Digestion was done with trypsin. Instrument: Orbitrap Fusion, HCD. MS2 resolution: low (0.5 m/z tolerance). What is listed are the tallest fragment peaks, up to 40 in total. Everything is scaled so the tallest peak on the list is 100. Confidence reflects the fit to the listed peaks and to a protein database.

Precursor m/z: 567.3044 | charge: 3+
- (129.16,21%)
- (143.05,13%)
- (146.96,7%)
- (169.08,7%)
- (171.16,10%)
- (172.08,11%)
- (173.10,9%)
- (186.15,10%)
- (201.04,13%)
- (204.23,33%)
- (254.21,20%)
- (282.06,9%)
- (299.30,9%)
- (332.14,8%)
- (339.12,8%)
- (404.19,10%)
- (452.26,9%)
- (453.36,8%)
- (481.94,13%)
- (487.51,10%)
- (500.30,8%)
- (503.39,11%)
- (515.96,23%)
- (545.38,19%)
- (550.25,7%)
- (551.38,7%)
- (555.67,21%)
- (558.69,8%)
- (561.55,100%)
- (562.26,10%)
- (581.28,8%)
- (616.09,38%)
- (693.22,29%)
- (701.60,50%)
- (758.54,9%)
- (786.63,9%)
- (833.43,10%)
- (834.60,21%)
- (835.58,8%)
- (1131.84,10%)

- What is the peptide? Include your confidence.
  QGIGNVTGNDKLVAEGK
Estimated probability: 0.99

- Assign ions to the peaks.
  129.16 (y(1)-H2O); 146.96 (y(1)); 169.08 (b(2)-NH3); 186.15 (b(2)); 204.23 (y(2)); 299.30 (b(3)); 404.19 (y(4)); 452.26 (b(5)-H2O); 487.51 (y(9)^2); 503.39 (y(5)); 515.96 (y(10)^2); 551.38 (b(6)-H2O); 561.55 (precursor-H2O^3); 616.09 (y(12)^2); 701.60 (y(14)^2); 786.63 (y(16)^2); 1131.84 (y(11))

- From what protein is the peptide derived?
  CsbD family protein (KEC54_01740, A0AAX3WIZ9), residues 21 to 37 (not unique: other genes encoding it, 1).

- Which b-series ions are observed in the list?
  b2 and b3.

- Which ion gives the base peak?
  The identity of the m/z 561.55 peak is precursor-H2O^3: the whole peptide after loss of water.

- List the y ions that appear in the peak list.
  y1, y2, y4, y5, y9, y10, y11, y12, y14 and y16.